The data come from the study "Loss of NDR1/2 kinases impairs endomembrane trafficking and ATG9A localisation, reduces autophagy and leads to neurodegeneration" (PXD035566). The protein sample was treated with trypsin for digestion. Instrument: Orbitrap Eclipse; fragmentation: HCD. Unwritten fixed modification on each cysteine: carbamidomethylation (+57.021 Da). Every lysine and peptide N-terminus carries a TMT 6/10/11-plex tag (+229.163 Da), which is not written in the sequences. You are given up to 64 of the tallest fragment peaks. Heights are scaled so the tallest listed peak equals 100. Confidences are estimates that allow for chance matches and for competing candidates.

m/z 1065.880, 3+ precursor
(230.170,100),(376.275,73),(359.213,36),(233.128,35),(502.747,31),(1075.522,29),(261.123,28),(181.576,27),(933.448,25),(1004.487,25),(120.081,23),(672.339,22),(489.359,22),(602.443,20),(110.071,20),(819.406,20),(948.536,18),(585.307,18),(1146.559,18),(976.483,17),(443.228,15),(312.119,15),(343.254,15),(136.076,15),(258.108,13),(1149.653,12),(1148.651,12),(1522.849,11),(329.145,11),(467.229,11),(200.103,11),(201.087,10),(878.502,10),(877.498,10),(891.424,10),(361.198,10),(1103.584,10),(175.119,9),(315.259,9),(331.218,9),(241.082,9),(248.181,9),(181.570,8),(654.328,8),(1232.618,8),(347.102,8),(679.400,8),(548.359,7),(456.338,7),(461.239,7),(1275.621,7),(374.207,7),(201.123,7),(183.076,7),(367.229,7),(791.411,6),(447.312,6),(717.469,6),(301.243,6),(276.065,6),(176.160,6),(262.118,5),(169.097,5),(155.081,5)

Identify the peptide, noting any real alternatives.
#1 EPESFNAAAQEAEAPYISIACDLIK | firm, 99%

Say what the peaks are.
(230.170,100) [tag ion],(376.275,73) [y1],(359.213,36) [b1],(233.128,35) [internal PY-CO],(502.747,31) [unassigned],(1075.522,29) [b8],(261.123,28) [internal PY],(181.576,27) [unassigned],(933.448,25) [b6],(1004.487,25) [b7],(120.081,23) [imm(F)],(672.339,22) [b4],(489.359,22) [y2],(602.443,20) [y3],(110.071,20) [unassigned],(819.406,20) [b5],(948.536,18) [y6],(585.307,18) [b3],(1146.559,18) [b9],(976.483,17) [unassigned],(443.228,15) [unassigned],(312.119,15) [unassigned],(343.254,15) [unassigned],(136.076,15) [imm(Y)],(258.108,13) [internal QE],(1149.653,12) [y8 M+1],(1148.651,12) [y8],(1522.849,11) [unassigned],(329.145,11) [internal AQE],(467.229,11) [unassigned],(200.103,11) [internal AQ],(201.087,10) [internal EA],(878.502,10) [y5 M+1],(877.498,10) [y5],(891.424,10) [unassigned],(361.198,10) [unassigned],(1103.584,10) [unassigned],(175.119,9) [unassigned],(315.259,9) [unassigned],(331.218,9) [a1],(241.082,9) [unassigned],(248.181,9) [unassigned],(181.570,8) [unassigned],(654.328,8) [b4-H2O],(1232.618,8) [unassigned],(347.102,8) [internal ACD],(679.400,8) [unassigned],(548.359,7) [unassigned],(456.338,7) [unassigned],(461.239,7) [internal PYIS],(1275.621,7) [unassigned],(374.207,7) [internal PYI],(201.123,7) [internal IS],(183.076,7) [internal EA-H2O],(367.229,7) [unassigned],(791.411,6) [a5],(447.312,6) [unassigned],(717.469,6) [y4],(301.243,6) [unassigned],(276.065,6) [internal CD],(176.160,6) [unassigned],(262.118,5) [internal FN],(169.097,5) [internal AP],(155.081,5) [unassigned]

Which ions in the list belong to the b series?
b1, b3, b4, b5, b6, b7, b8 and b9.

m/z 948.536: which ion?
m/z 948.536 corresponds to y6, i.e. the last 6 residues (ACDLIK), charge 1+.

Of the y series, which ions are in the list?
y1, y2, y3, y4, y5, y6 and y8.